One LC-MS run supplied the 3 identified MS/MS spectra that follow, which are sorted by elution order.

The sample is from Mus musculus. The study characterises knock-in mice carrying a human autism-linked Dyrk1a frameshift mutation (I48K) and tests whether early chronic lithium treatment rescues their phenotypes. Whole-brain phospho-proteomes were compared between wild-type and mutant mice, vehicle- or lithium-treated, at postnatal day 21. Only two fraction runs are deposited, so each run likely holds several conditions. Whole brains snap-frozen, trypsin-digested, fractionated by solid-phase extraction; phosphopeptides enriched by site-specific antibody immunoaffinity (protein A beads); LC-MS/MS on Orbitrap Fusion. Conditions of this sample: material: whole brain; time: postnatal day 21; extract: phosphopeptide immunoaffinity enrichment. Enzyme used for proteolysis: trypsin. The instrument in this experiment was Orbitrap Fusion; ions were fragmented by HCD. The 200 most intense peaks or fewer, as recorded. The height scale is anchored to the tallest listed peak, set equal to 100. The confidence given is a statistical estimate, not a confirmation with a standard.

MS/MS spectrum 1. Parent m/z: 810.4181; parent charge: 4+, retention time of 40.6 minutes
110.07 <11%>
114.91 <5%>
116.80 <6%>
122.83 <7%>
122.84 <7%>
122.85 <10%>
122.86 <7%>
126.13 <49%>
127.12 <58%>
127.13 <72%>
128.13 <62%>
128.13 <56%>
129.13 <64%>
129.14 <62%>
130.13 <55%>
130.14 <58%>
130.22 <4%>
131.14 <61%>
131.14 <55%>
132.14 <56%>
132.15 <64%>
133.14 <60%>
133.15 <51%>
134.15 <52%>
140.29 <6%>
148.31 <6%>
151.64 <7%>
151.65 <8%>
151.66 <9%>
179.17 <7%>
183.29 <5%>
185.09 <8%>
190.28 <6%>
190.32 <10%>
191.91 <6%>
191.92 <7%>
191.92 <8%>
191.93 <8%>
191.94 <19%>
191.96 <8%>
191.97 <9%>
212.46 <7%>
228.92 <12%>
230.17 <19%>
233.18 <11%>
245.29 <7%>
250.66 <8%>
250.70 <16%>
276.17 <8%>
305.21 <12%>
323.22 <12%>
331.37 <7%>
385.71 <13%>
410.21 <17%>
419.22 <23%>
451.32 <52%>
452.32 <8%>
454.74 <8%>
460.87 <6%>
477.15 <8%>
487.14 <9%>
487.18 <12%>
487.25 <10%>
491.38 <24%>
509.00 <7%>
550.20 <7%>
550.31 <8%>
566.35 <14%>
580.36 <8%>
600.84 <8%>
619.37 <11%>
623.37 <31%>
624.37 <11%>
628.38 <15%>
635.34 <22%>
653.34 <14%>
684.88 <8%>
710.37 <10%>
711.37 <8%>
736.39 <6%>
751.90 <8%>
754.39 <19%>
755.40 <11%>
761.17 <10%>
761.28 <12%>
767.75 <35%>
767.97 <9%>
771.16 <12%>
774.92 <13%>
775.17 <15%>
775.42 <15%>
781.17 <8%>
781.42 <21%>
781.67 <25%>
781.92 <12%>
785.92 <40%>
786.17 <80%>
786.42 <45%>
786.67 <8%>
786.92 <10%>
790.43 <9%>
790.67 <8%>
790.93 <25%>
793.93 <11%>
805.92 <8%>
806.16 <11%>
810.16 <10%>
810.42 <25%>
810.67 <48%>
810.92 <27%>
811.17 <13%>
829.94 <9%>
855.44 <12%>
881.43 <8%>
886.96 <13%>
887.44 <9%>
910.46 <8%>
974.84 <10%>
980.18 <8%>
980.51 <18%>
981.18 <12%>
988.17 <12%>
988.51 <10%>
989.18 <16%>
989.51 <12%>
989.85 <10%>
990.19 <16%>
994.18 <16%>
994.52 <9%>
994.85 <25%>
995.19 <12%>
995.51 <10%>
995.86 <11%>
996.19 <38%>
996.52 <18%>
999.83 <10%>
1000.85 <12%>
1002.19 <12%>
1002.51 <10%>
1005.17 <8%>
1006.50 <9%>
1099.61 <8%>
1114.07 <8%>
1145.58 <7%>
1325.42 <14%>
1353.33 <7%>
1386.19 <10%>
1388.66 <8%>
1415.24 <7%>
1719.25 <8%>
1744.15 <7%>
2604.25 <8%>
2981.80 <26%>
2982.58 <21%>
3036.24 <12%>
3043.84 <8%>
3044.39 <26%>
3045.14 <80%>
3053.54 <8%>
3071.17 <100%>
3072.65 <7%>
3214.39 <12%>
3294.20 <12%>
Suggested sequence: [TMTpro]-RPEAVQNTS[Phospho]VDASEDQK[TMTpro]DEK[TMTpro] (fairly high, 85%)
Chemical formula: C114[13C]21H224N31[15N]6O51P
Calculated mass: 3237.6336 Da
Precursor mass error: +3.0 ppm
Neutral mass: 3237.643 Da
Residues the ladder does not order: R1-N7, S9-V10, D11-A12, S13-D15, Q16-D18
Fragment annotation:
  126.13 reporter ion
  127.12 reporter ion
  127.13 reporter ion
  128.13 reporter ion
  128.13 reporter ion
  129.13 reporter ion
  129.14 reporter ion
  130.13 reporter ion
  130.14 reporter ion
  131.14 reporter ion
  131.14 reporter ion
  132.14 reporter ion
  132.15 reporter ion
  133.14 reporter ion
  133.15 reporter ion
  134.15 reporter ion
  305.21 tag ion
  451.32 y1+
  452.32 y1+ M+1
  550.31 b7++
  580.36 y2+
  600.84 b8++
  619.37 y5-H2O++
  628.38 y5++
  635.34 b9-H3PO4++
  684.88 b10-H3PO4++
  785.92 prec-H3PO4++++
  786.17 prec-H3PO4++++ M+1
  786.42 prec-H3PO4++++ M+2
  786.67 prec-H3PO4++++ M+3
  793.93 y8++
  805.92 prec-H2O++++
  806.16 prec-NH3++++
  810.42 prec++++
  810.67 prec++++ M+1
  810.92 prec++++ M+2
  886.96 y10++
  1099.61 b7+

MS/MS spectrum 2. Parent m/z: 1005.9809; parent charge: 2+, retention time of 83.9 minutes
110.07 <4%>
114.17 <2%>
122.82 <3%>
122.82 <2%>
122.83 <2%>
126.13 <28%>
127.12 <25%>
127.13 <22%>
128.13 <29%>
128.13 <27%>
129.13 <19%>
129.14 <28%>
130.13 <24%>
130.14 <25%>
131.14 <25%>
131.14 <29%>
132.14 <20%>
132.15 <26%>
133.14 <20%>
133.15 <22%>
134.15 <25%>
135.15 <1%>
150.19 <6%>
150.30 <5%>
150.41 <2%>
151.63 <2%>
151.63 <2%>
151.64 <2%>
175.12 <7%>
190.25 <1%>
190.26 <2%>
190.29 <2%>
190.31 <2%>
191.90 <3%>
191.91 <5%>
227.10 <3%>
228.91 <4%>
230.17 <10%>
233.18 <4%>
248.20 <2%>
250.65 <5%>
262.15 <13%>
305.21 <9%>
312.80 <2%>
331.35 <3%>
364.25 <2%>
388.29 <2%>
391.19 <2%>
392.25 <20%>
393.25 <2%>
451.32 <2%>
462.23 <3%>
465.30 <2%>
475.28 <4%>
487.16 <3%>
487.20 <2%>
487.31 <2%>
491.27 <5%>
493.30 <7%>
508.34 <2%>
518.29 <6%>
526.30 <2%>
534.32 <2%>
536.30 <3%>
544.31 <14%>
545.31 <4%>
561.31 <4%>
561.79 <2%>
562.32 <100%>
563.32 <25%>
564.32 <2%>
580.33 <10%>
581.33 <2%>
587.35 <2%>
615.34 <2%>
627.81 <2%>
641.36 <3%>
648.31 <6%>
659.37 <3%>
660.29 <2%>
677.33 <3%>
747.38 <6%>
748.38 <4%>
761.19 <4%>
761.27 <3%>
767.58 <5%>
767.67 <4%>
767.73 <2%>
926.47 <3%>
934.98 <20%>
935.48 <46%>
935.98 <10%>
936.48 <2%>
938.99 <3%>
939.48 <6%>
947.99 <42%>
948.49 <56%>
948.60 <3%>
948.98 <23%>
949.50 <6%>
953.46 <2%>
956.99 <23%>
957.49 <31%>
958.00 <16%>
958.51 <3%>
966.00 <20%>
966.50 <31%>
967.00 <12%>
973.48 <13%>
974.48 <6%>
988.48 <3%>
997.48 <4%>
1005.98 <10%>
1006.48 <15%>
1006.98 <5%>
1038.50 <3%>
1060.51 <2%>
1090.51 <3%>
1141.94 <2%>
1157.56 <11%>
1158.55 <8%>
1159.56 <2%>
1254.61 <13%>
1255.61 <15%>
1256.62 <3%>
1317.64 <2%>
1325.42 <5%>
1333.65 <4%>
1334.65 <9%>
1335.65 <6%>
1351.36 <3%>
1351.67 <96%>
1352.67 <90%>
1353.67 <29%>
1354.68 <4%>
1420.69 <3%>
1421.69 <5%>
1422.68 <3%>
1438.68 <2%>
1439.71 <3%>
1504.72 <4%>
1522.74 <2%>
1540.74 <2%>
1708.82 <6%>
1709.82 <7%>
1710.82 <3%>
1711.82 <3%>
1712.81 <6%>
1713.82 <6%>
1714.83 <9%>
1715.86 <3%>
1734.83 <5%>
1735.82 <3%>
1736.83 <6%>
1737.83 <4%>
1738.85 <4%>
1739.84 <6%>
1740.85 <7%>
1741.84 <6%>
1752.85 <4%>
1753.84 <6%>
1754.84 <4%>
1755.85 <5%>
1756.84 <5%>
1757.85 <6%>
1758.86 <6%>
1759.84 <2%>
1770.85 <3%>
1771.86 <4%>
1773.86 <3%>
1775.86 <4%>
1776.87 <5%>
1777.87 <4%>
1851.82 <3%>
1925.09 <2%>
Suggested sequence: [TMTpro]-STS[Phospho]PPPSPEVWAESR (high, 99%)
Chemical formula: C79[13C]7H133N20[15N]2O31P
Calculated mass: 2009.9420 Da
Precursor mass error: +2.6 ppm
From protein: Dematin (Dmtn, Q9WV69)
Neutral mass: 2009.947 Da
Residues the ladder does not order: P8-E9
Fragment annotation:
  126.13 reporter ion
  127.12 reporter ion
  127.13 reporter ion
  128.13 reporter ion
  128.13 reporter ion
  129.13 reporter ion
  129.14 reporter ion
  130.13 reporter ion
  130.14 reporter ion
  131.14 reporter ion
  131.14 reporter ion
  132.14 reporter ion
  132.15 reporter ion
  133.14 reporter ion
  133.15 reporter ion
  134.15 reporter ion
  135.15 reporter ion
  175.12 y1+
  262.15 y2+
  305.21 tag ion
  364.25 a1+
  391.19 y3+
  392.25 b1+
  393.25 b1+ M+1
  462.23 y4+
  465.30 a2+
  475.28 b2-H2O+
  493.30 b2+
  562.32 b3-H3PO4+
  563.32 b3-H3PO4+ M+1
  564.32 b3-H3PO4+ M+2
  627.81 y11++
  648.31 y5+
  659.37 b4-H3PO4+
  660.29 b3+
  747.38 y6+
  748.38 y6+ M+1
  956.99 prec-H3PO4++
  957.49 prec-H3PO4++ M+1
  958.00 prec-H3PO4++ M+2
  958.51 prec-H3PO4++ M+3
  973.48 y8+
  974.48 y8+ M+1
  997.48 prec-NH3++
  1005.98 prec++
  1006.48 prec++ M+1
  1006.98 prec++ M+2
  1060.51 y9+
  1157.56 y10+
  1254.61 y11+
  1255.61 y11+ M+1
  1333.65 y12-H2O+
  1334.65 y12-NH3+
  1335.65 y12-NH3+ M+1
  1351.67 y12+
  1352.67 y12+ M+1
  1353.67 y12+ M+2
  1354.68 y12+ M+3
  1420.69 y13-H3PO4+
  1738.85 b14-H3PO4+
  1739.84 b14-H3PO4+ M+1
  1740.85 b14-H3PO4+ M+2

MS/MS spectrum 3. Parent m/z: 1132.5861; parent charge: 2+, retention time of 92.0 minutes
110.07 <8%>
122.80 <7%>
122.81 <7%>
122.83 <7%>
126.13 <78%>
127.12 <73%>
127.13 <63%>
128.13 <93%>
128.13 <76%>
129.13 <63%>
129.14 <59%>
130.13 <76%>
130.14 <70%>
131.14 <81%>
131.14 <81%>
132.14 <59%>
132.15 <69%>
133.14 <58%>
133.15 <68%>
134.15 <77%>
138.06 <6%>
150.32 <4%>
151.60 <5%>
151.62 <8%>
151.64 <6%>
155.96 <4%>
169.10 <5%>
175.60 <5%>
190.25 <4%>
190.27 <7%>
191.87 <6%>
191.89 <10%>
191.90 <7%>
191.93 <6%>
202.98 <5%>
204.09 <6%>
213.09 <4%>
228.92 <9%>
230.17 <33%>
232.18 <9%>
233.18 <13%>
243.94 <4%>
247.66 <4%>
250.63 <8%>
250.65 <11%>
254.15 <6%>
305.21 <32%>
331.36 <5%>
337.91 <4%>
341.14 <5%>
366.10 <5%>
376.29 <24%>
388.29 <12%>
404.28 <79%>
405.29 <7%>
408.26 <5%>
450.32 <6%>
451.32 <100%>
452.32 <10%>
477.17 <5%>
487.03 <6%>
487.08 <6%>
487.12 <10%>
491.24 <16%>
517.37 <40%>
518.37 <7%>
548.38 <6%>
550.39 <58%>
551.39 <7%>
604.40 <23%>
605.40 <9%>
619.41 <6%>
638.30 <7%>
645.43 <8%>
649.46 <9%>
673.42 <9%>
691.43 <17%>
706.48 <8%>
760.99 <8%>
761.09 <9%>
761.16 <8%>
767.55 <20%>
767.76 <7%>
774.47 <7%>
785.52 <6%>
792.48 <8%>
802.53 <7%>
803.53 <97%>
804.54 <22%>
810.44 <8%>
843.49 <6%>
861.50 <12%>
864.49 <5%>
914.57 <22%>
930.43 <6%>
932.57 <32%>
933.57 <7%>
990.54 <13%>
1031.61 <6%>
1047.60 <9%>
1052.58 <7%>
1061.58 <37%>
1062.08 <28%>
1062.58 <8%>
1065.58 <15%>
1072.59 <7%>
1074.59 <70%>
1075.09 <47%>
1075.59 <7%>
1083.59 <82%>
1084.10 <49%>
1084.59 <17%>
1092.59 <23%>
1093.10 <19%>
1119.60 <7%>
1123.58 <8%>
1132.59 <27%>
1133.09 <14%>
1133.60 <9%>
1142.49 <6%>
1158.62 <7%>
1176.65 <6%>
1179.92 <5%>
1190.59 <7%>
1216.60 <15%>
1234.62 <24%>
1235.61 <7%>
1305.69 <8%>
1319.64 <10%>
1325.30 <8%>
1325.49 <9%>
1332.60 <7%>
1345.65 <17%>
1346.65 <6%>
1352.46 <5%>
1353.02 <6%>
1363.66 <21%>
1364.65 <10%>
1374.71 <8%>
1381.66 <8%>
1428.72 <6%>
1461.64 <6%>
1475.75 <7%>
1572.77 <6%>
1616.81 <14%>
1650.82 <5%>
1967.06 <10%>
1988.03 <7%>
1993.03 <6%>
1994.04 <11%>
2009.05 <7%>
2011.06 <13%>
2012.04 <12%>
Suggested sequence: [TMTpro]-VLSSTS[Phospho]EEDEPGVVK[TMTpro] (high, 98%)
Chemical formula: C82[13C]14H161N18[15N]4O37P
Calculated mass: 2263.1482 Da
Precursor mass error: +4.2 ppm
From protein: Nuclear receptor coactivator 7 (Ncoa7, Q6DFV7)
Neutral mass: 2263.158 Da
Residues the ladder does not order: none
Fragment annotation:
  126.13 reporter ion
  127.12 reporter ion
  127.13 reporter ion
  128.13 reporter ion
  128.13 reporter ion
  129.13 reporter ion
  129.14 reporter ion
  130.13 reporter ion
  130.14 reporter ion
  131.14 reporter ion
  131.14 reporter ion
  132.14 reporter ion
  132.15 reporter ion
  133.14 reporter ion
  133.15 reporter ion
  134.15 reporter ion
  254.15 internal-PGV
  305.21 tag ion
  376.29 a1+
  404.28 b1+
  405.29 b1+ M+1
  451.32 y1+
  452.32 y1+ M+1
  517.37 b2+
  518.37 b2+ M+1
  550.39 y2+
  551.39 y2+ M+1
  604.40 b3+
  605.40 b3+ M+1
  649.46 y3+
  673.42 b4-H2O+
  691.43 b4+
  706.48 y4+
  774.47 b5-H2O+
  792.48 b5+
  803.53 y5+
  804.54 y5+ M+1
  861.50 b6-H3PO4+
  914.57 y6-H2O+
  932.57 y6+
  933.57 y6+ M+1
  990.54 b7-H3PO4+
  1047.60 y7+
  1083.59 prec-H3PO4++
  1084.10 prec-H3PO4++ M+1
  1084.59 prec-H3PO4++ M+2
  1119.60 b8-H3PO4+
  1123.58 prec-H2O++
  1132.59 prec++
  1133.09 prec++ M+1
  1133.60 prec++ M+2
  1176.65 y8+
  1234.62 b9-H3PO4+
  1305.69 y9+
  1332.60 b9+
  1363.66 b10-H3PO4+
  1364.65 b10-H3PO4+ M+1
  1374.71 y10-H3PO4+
  1461.64 b10+
  1475.75 y11-H3PO4+
  1616.81 b13-H3PO4+